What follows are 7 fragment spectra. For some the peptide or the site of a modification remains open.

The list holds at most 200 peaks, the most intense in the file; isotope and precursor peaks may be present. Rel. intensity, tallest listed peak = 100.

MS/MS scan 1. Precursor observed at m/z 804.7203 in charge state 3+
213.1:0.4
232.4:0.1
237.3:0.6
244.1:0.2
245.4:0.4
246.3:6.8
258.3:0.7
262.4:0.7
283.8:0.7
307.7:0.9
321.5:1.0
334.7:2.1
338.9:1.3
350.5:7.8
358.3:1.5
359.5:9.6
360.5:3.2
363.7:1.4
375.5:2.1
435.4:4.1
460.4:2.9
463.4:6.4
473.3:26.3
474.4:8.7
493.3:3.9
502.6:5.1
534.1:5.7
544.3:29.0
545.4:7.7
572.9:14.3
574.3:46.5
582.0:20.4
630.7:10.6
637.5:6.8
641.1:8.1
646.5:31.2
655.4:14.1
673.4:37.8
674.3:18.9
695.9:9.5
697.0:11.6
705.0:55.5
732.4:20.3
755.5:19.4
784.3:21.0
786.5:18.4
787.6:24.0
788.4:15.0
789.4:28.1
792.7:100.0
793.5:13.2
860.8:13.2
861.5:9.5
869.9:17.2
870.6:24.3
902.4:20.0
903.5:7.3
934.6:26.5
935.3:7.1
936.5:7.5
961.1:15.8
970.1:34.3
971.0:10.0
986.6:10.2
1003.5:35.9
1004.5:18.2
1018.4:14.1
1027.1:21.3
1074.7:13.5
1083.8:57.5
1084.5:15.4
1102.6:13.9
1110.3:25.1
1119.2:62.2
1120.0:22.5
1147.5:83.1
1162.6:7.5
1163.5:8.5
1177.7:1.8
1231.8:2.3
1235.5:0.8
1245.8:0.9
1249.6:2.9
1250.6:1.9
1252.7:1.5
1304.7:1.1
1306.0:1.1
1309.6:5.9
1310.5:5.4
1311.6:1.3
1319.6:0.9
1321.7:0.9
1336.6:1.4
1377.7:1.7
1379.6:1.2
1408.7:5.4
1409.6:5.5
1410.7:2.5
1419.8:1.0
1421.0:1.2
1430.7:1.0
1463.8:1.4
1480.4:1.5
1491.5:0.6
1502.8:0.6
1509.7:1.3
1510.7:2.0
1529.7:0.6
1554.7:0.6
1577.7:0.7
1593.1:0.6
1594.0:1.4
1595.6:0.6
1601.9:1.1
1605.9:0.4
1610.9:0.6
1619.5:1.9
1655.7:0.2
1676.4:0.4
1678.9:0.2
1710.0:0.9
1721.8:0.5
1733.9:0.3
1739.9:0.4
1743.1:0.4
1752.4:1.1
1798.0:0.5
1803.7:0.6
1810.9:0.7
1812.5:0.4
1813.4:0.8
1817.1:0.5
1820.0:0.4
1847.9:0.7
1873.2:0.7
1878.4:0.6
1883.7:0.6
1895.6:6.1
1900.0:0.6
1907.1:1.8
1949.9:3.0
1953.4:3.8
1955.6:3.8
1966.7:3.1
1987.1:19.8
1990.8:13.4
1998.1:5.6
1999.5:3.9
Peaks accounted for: y(2) (246.3), y(4) (473.3), b(5) (534.1), y(5) (544.3), y(5) isotope (545.4), b(11)-H2O++ (572.9), b(11)++ (582.0), b(12)-H2O++ (646.5), b(12)++ or y(6)-H2O (655.4), y(6) (673.4), y(6) isotope (674.3), b(13)-H2O++ (695.9), b(13)++ (705.0), b(14)++ (755.5), b(16)++ (869.9), y(8) (902.4), y(8) isotope (903.5), b(17)++ (934.6), b(18)-H2O++ (961.1), b(18)++ (970.1), y(9) (1003.5), y(9) isotope (1004.5), b(19)++ (1027.1), b(20)-H2O++ (1074.7), b(20)++ (1083.8), y(10) (1102.6), b(21)-H2O++ (1110.3), b(21)++ (1119.2), b(11) (1162.6), y(11) (1249.6), y(11) isotope (1250.6), b(12) (1309.6), b(12) isotope (1310.5), b(13) (1408.7), b(13) isotope (1409.6), b(14) (1509.7)
Candidate: TSESERDAAQSFVTTQEANLAR selected as M+1, confident
PTMs: none; Organism: Synechocystis sp.; Residues whose order the peaks leave open: T1-E5, R6-S11, T15-Q16

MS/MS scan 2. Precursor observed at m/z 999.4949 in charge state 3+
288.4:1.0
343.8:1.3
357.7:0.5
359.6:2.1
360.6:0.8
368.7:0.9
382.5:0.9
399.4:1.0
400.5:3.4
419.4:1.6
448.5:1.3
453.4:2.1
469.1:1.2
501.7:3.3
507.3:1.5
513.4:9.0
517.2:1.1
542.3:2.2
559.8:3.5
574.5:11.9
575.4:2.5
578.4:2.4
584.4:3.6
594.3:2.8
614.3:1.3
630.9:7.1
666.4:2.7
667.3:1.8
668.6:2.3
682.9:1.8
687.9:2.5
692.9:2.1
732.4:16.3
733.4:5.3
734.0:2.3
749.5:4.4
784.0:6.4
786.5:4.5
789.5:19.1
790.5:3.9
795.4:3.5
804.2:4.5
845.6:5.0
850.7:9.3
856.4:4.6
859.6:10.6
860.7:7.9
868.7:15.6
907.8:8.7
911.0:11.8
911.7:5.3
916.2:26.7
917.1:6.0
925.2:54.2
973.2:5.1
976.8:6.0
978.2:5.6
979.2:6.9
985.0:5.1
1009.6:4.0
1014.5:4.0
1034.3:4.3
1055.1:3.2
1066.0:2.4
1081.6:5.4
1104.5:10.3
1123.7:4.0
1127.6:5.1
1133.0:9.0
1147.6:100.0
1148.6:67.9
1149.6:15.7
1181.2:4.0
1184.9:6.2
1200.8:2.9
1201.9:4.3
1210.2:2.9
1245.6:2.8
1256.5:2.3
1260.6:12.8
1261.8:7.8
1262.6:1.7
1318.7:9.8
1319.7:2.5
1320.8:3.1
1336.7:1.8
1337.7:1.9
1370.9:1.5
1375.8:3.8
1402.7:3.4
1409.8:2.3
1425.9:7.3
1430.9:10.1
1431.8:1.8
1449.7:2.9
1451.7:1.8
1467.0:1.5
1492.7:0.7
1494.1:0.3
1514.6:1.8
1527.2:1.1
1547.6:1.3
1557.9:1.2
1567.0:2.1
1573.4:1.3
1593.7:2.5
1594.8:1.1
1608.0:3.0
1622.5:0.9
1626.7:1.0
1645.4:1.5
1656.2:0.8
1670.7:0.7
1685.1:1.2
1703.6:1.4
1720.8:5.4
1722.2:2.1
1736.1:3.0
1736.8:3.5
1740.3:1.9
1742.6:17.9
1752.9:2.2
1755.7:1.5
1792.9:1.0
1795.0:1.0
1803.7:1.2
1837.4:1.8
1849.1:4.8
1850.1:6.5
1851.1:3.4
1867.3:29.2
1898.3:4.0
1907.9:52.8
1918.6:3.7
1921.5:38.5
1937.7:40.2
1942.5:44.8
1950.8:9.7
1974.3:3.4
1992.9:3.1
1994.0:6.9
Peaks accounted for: y(11)++ (574.5), y(5) (578.4), y(12)++ (630.9), y(7) (732.4), y(7) isotope (733.4), y(8) (789.5), y(8) isotope (790.5), b(16)-H2O++ (859.6), b(16)++ (868.7), b(17)-H2O++ (916.2), b(17)++ (925.2), b(10) (1014.5), b(20)++ (1104.5), b(11) (1127.6), b(21)++ (1133.0), y(11) (1147.6), y(11) isotope (1148.6), b(22)++ (1181.2), y(12) (1260.6), y(12) isotope (1261.8), b(25)++ (1318.7), b(26)++ (1375.8), b(13) (1402.7), y(14) (1430.9), y(14) isotope (1431.8)
Candidate: GNDQEAKDGVLQFYGLLPNFGPGAM(+15.99)NVK selected as M+1, leaning; or GNDQEAKDGVLQ(+0.98)FYGLLPNFGPGAM(+15.99)NVK, doubtful; or GN(+0.98)DQEAKDGVLQFYGLLPNFGPGAM(+15.99)NVK, doubtful
The 1 Da shift has two readings: isotope or deamidation.
Organism: Synechocystis sp.

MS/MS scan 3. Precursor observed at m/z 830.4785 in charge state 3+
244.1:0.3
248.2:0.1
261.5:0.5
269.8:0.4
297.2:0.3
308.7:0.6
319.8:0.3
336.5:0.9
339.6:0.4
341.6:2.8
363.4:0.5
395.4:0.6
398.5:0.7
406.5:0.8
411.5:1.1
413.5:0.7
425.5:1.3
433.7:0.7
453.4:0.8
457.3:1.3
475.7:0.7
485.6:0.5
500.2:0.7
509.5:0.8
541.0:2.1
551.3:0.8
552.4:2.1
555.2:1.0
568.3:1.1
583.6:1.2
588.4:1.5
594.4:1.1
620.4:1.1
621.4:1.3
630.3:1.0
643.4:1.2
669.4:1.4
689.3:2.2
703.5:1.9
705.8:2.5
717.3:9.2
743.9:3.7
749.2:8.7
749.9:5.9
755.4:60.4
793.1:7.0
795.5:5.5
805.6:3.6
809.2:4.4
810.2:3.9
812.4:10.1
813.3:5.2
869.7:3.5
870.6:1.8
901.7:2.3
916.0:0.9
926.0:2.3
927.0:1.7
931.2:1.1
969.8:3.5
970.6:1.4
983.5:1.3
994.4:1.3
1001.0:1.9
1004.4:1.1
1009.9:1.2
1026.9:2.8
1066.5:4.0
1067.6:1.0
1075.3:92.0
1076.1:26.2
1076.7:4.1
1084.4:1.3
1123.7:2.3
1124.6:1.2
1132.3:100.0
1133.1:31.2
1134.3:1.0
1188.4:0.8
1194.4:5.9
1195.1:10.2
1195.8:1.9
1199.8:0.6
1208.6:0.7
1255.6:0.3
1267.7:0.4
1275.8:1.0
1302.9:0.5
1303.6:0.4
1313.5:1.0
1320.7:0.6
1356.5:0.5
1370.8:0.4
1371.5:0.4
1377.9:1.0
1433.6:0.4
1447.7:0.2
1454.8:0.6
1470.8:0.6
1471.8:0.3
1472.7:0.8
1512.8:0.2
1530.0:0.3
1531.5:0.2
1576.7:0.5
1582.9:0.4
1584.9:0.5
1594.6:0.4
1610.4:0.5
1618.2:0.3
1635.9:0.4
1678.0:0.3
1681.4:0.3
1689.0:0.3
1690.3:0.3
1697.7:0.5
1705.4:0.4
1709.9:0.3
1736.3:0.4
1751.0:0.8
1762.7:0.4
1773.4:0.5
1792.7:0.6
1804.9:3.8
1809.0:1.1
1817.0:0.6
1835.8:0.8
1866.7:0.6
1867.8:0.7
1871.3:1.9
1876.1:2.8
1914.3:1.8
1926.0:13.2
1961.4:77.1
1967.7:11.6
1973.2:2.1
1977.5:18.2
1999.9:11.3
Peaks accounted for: b(5) (552.4), y(13)++ (689.3), b(13)++ (705.8), y(20)+++ (717.3), y(21)-H2O+++ (749.2), y(21)+++ (755.4), y(22)+++ (793.1), y(16)++ (869.7), y(17)++ (926.0), y(18)++ (969.8), y(19)++ (1026.9), y(20)++ or b(20)++ (1075.3), y(21)++ (1132.3)
Candidate: LINPNSIETMLLAEGTLKPIPPK, fairly confident
PTMs: none; Organism: Synechocystis sp.; Residues whose order the peaks leave open: E8-M10, L11-A13, E14-K23

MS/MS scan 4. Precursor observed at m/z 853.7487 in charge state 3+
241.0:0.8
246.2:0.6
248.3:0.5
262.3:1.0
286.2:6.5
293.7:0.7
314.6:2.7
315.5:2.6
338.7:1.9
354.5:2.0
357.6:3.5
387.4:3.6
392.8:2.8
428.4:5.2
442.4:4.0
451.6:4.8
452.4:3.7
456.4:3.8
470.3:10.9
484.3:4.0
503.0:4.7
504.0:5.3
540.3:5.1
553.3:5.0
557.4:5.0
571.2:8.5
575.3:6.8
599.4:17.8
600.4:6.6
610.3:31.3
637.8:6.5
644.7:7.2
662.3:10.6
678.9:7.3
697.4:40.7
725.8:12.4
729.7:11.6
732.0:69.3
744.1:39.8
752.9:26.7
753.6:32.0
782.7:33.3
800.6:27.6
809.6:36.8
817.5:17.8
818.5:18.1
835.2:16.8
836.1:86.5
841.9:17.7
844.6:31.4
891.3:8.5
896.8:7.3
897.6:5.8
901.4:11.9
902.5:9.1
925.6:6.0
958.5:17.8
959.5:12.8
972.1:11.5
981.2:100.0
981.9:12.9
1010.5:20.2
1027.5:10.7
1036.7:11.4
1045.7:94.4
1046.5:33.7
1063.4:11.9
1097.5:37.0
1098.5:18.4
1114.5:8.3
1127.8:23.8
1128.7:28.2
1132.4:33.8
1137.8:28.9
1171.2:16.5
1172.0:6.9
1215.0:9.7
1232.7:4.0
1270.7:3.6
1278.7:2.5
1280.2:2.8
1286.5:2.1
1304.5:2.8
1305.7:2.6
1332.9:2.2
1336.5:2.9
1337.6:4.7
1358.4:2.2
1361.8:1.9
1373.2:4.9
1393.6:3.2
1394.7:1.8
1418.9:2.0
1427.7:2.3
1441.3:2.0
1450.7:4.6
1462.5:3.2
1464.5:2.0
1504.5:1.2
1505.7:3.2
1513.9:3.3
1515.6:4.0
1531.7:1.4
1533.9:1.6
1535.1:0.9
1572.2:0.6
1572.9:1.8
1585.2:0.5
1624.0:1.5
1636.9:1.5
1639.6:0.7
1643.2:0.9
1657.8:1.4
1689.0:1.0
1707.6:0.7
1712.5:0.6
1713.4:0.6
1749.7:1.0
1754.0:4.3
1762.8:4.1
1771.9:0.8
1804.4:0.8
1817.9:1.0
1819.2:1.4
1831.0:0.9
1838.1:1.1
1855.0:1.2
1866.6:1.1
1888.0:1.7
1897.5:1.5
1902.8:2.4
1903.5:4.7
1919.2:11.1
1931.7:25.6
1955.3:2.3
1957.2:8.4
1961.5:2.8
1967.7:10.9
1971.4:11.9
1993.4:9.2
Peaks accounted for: b(3) (286.2), b(5) (470.3), a(6) (571.2), b(6) (599.4), b(6) isotope (600.4), y(14)++ (732.0), y(15)++ (782.7), y(17)-H2O++ (844.6), y(18)++ (896.8), b(10) (925.6), y(20)-H2O++ (972.1), y(20)++ (981.2), y(21)-H2O++ (1036.7), y(21)++ (1045.7), b(22)++ (1063.4), b(12) (1097.5), b(12) isotope (1098.5), b(23)++ (1127.8), y(23)-H2O++ (1128.7), y(23)++ (1137.8), b(24)++ (1171.2), b(25)++ (1215.0), y(12) (1278.7), y(14) (1462.5), b(18) (1657.8)
Candidate: DGIAIEPASAATPSSN(+0.98)SSPEKLESSL, fairly confident
PTMs: deamidation on N16; Organism: Synechocystis sp.; Residues whose order the peaks leave open: D1-I3, A4-I5, P7-A8, S9-A10, P13-S14, S15-S18, P19-L22

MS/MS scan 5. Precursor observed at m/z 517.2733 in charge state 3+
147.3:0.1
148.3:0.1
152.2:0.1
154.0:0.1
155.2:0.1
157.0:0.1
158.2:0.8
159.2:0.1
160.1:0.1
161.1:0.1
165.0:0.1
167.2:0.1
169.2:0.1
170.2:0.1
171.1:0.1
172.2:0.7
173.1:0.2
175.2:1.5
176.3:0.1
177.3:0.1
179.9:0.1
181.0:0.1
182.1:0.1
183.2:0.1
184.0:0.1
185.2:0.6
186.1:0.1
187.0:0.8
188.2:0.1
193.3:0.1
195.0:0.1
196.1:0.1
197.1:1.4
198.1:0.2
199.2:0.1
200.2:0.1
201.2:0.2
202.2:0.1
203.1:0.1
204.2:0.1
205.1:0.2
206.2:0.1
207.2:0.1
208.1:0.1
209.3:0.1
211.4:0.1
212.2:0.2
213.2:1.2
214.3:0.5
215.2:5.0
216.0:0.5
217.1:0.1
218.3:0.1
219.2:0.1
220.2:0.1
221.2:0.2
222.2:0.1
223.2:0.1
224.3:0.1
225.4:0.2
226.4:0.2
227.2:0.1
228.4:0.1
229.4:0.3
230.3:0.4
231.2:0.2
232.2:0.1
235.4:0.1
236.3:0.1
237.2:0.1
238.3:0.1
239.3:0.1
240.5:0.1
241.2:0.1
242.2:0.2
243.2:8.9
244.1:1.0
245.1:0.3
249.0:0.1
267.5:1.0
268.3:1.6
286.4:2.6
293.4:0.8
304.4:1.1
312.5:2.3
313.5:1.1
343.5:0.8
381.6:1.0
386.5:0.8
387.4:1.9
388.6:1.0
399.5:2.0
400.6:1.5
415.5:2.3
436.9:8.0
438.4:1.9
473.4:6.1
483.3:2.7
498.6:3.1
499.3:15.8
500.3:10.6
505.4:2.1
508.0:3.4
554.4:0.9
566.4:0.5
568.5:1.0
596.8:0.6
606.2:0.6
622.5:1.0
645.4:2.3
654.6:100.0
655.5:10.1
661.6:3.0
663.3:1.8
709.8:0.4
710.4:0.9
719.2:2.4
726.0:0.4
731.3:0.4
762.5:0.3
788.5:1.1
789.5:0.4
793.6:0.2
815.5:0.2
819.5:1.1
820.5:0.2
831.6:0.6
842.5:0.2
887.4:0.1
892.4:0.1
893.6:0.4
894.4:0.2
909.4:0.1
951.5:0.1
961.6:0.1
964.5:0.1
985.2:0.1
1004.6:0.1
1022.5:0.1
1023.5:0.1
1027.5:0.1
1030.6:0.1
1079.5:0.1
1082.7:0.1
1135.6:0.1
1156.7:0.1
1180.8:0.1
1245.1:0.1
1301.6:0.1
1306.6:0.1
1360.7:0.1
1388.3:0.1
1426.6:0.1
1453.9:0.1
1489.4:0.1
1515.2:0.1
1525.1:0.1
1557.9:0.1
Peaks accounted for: no assignments
Candidate: unassigned

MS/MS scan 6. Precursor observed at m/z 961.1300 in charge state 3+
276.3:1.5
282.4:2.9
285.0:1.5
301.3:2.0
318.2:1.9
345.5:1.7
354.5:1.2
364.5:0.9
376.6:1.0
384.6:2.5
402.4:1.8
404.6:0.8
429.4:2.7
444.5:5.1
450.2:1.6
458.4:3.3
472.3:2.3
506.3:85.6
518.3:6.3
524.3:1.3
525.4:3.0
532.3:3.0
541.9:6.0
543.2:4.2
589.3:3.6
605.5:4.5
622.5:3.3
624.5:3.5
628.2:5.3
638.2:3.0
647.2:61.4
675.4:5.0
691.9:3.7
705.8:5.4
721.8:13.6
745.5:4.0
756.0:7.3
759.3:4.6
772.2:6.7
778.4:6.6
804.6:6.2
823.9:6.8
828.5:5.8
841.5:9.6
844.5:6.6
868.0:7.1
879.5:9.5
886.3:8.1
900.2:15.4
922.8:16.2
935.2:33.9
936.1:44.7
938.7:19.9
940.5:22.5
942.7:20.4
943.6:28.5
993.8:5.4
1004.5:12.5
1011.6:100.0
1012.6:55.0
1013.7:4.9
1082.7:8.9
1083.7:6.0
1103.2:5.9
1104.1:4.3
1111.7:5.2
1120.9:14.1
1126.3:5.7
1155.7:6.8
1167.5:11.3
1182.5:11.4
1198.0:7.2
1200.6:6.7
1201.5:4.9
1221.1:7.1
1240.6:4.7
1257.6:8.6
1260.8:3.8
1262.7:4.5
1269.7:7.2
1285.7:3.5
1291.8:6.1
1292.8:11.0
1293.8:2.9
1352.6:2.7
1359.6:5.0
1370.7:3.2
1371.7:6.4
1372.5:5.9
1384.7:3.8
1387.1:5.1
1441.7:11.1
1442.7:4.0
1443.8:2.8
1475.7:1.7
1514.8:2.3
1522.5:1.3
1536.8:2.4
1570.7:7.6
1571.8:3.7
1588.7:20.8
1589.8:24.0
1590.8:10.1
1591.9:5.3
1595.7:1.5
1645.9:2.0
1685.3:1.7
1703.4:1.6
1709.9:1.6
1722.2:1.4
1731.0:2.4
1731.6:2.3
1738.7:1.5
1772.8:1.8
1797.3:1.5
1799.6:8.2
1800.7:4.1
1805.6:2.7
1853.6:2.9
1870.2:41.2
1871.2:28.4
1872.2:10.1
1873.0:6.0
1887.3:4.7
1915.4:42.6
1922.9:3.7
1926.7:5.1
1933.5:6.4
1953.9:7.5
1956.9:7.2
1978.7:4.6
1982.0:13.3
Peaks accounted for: y(9)++ (506.3), y(4) (518.3), b(6)-H2O (525.4), y(10)++ (541.9), y(12)++ (647.2), b(14)++ (721.8), y(14)++ (756.0), b(17)++ (900.2), y(17)++ (922.8), b(18)++ (935.2), y(18)++ (1004.5), y(9) (1011.6), y(9) isotope (1012.6), y(10) (1082.7), y(10) isotope (1083.7), b(11)-H2O or b(23)++ (1182.5), b(11) (1200.6), b(11) isotope (1201.5), b(12) (1257.6), y(12) (1292.8), y(12) isotope (1293.8), b(13) (1370.7), b(14) (1441.7), b(14) isotope (1442.7), b(15)-H2O (1570.7), b(15)-H2O isotope (1571.8), b(15) (1588.7), b(15) isotope (1589.8)
Candidate: ISADVGSEDYYGIAM(+15.99)PLAPPGEINQTR selected as M+1, confident
PTMs: oxidation on M15; Organism: Synechocystis sp.; Residues whose order the peaks leave open: I1-D9, P16-L17, P19-I23, N24-R27

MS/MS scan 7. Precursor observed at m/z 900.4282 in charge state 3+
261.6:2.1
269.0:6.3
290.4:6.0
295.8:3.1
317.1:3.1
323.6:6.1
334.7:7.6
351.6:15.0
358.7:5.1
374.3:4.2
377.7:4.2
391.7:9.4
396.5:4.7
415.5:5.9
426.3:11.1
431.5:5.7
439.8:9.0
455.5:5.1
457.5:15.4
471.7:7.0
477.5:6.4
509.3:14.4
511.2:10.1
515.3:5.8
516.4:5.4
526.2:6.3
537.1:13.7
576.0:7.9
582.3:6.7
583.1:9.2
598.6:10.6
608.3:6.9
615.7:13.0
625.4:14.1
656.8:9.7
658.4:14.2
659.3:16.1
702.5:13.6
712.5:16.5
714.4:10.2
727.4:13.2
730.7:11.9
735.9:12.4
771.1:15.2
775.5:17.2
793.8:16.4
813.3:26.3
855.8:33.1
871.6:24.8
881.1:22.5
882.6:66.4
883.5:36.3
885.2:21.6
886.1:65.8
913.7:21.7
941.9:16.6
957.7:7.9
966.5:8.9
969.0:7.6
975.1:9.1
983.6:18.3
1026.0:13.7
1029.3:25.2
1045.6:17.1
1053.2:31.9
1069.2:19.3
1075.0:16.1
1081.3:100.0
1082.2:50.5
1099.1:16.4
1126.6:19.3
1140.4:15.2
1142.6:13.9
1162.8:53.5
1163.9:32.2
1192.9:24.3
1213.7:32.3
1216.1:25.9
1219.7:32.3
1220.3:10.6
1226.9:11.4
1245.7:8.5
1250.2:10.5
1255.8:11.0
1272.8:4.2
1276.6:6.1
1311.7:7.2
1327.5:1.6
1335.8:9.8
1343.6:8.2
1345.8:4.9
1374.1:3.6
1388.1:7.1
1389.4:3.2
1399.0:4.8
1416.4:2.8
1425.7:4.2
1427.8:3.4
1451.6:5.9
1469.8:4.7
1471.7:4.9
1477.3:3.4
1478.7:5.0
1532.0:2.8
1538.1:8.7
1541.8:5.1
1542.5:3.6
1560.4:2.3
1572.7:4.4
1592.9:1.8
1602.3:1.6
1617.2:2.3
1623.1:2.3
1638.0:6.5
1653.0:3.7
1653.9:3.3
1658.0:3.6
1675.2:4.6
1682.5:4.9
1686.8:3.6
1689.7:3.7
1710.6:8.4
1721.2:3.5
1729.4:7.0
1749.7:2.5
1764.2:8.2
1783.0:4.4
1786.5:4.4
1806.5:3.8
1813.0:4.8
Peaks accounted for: no assignments
Candidate: no peptide assigned

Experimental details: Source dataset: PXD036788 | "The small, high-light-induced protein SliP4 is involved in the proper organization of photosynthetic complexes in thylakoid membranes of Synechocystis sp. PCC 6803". The biological source of the sample is Synechocystis sp. PCC 6803. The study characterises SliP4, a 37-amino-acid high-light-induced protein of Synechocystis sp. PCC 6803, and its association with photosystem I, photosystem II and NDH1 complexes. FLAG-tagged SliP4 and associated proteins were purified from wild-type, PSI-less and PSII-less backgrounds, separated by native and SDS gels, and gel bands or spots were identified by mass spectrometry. Enzymatic digestion was performed using trypsin. The instrument in this experiment was LTQ Orbitrap Velos. Fragment tolerance: 0.5 m/z.